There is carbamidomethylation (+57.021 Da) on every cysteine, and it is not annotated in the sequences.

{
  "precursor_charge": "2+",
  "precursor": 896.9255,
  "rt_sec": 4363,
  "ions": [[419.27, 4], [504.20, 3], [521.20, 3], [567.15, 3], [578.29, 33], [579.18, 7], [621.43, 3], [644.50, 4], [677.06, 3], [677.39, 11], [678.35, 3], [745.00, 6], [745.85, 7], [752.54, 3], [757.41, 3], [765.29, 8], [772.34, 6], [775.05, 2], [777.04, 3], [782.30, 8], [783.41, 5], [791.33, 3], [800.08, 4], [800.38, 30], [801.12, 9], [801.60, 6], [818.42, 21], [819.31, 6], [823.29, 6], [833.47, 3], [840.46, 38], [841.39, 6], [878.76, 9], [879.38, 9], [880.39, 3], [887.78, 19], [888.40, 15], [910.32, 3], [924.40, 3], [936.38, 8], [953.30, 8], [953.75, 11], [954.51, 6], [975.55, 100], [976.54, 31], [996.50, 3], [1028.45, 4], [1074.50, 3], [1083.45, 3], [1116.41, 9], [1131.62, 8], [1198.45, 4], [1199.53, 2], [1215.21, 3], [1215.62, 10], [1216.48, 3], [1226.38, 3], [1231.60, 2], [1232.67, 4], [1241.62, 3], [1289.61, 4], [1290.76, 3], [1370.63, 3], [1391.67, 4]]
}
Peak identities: 419.27 = y4, 678.35 = y6 +CV, 765.29 = y7 +S, 975.55 = y9 +PL, 1131.62 = y11 +GV, 1232.67 = y12 +T, 1289.61 = y13 +G, 504.20 = b4, 818.42 = b8, 1028.45 = b10 +PL, 1215.62 = y12-NH3, 800.38 = b8-H2O, 887.78 = p-H2O++, 819.31 = b8 M+1, 976.54 = y9 M+1, 1216.48 = y12-NH3 M+1, 1290.76 = y13 M+1
Proposed sequence: WSETGTGVPLSCVNTGK
P(correct): 99%
Competing matches: -
Calculated mass: 1791.8461 Da; Mass error: -5.4 ppm; Explained intensity: 46%; Backbone bonds with an ion: 7 of 16; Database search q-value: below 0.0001; Observed mass: 1791.836 Da; Order not fixed by the main ion series: W1-T4, G7-V8, P9-L10, C12-V13, N14-K17

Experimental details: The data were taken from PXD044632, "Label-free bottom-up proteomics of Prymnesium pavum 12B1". The sample comes from Prymnesium parvum. Recorded for this sample: strain: 12B1; material: lyophilized cell pellet; extract: tryptic peptides (urea/SDS lysate). Digestion: trypsin. Run on Orbitrap Fusion, fragmented with CID. Low-resolution MS/MS; allow 0.5 m/z on fragment masses.